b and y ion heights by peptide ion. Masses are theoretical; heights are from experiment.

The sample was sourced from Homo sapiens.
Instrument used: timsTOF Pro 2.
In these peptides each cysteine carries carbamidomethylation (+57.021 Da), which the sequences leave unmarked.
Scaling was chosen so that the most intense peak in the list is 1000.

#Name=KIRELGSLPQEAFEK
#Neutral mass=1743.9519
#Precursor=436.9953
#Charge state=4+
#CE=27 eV
#m/e,norm. int.,Ion
376.185,1000,y(6)++
423.224,405,y(3)+
494.261,517,y(4)+
527.330,759,b(4)+
623.304,336,y(5)+
784.468,474,b(7)+
897.552,664,b(8)+

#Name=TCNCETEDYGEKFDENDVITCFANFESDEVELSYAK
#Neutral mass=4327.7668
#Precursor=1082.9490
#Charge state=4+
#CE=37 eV
#m/e,norm. int.,Ion
468.245,812,y(4)+
581.329,341,y(5)+
635.296,1000,y(11)++
710.372,406,y(6)+
765.852,667,y(13)++
801.370,551,y(14)++
809.440,398,y(7)+
938.483,515,y(8)+
954.920,739,y(16)++
1053.510,507,y(9)+
1054.378,500,b(17)++
1061.985,949,y(18)++
1140.542,65,y(10)+
1160.454,732,b(19)++
1210.978,753,b(20)++
1269.584,471,y(11)+
1364.528,181,b(22)++
1400.046,312,b(23)++
1416.653,246,y(12)+

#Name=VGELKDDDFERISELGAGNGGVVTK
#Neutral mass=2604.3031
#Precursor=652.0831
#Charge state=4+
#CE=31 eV
#m/e,norm. int.,Ion
248.160,603,y(2)+
286.140,339,b(3)+
347.229,566,y(3)+
399.224,376,b(4)+
430.235,593,y(10)++
503.319,545,y(5)+
510.238,614,b(9)++
527.319,587,b(5)+
560.340,629,y(6)+
674.383,534,y(7)+
709.352,629,b(12)++
729.407,492,y(15)++
731.405,1000,y(8)+
752.868,392,b(13)++
802.442,519,y(9)+
817.389,720,b(14)++
859.463,312,y(10)+
872.400,492,b(8)+
873.931,439,b(15)++
902.442,873,b(16)++
937.960,328,b(17)++
966.471,735,b(18)++
972.547,307,y(11)+
1148.511,529,b(10)+
1179.582,138,b(23)++
1304.612,386,b(11)+
1457.807,196,y(15)+

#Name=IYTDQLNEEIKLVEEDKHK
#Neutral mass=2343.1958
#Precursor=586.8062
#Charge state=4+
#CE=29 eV
#m/e,norm. int.,Ion
277.155,419,b(2)+
412.267,756,y(3)+
493.229,372,b(4)+
499.269,832,y(8)++
563.317,430,y(9)++
619.859,500,y(10)++
621.288,634,b(5)+
656.336,1000,y(5)+
684.380,256,y(11)++
748.901,587,y(12)++
785.379,186,y(6)+
805.923,640,y(13)++
862.465,826,y(14)++
884.447,227,y(7)+
909.462,453,b(15)++
926.494,663,y(15)++
984.008,360,y(16)++
997.531,419,y(8)+
1031.023,128,b(17)++